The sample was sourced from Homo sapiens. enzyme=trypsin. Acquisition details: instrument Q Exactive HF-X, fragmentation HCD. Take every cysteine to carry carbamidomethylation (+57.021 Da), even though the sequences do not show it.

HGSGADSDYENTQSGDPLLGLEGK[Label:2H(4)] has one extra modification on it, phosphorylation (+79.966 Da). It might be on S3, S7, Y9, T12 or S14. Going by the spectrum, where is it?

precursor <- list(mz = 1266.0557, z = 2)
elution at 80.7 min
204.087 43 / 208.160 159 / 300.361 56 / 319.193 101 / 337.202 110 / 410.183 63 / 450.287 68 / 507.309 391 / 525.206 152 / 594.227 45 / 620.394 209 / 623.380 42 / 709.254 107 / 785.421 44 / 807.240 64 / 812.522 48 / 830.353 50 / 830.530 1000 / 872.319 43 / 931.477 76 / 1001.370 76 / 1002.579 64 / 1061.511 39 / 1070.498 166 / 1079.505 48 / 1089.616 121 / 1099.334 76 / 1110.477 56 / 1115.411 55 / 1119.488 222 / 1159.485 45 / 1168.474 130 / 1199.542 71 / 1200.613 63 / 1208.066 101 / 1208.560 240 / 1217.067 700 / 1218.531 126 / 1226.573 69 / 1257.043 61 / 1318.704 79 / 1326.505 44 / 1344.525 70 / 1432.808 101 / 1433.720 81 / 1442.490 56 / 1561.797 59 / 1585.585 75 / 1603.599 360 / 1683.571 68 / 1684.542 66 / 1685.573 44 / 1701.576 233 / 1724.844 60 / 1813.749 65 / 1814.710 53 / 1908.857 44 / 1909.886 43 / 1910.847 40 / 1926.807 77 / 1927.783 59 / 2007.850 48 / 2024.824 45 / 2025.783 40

site: S7 | peptide: HGSGADS[Phospho]DYENTQSGDPLLGLEGK[Label:2H(4)]. S7, not Y9, is consistent with b8+ at 807.240 and y16+ at 1724.844. S7 fits b5+ at 410.183 and b6+ at 525.206; the alternative, S3, fails to. Take b8+ at 807.240, b10+ at 1099.334 and y13+ at 1318.704: this evidence fits S7 and not T12.

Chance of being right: 99%
Assigned peaks:
- 208.16: y2+
- 337.20: y3+
- 450.29: y4+
- 507.31: y5+
- 620.39: y6+
- 830.53: y8+
- 1002.58: y10+
- 1089.62: y11+
- 1318.70: y13+
- 1561.80: y15+
- 1724.84: y16+
- 410.18: b5+
- 525.21: b6+
- 807.24: b8+
- 1099.33: b10+
- 1442.49: b13+
- 1701.58: b16+
- 2024.82: b19+
- 319.19: y3-H2O+
- 812.52: y8-H2O+
- 594.23: b7-H3PO4+
- 709.25: b8-H3PO4+
- 872.32: b9-H3PO4+
- 1001.37: b10-H3PO4+
- 1115.41: b11-H3PO4+
- 1344.53: b13-H3PO4+
- 1603.60: b16-H3PO4+
- 1683.57: b16-H2O+
- 1684.54: b16-NH3+
- 1813.75: b18-H3PO4+
- 1926.81: b19-H3PO4+
- 1217.07: p-H3PO4++
- 1257.04: p-H2O++
- 623.38: int(PLLGLE)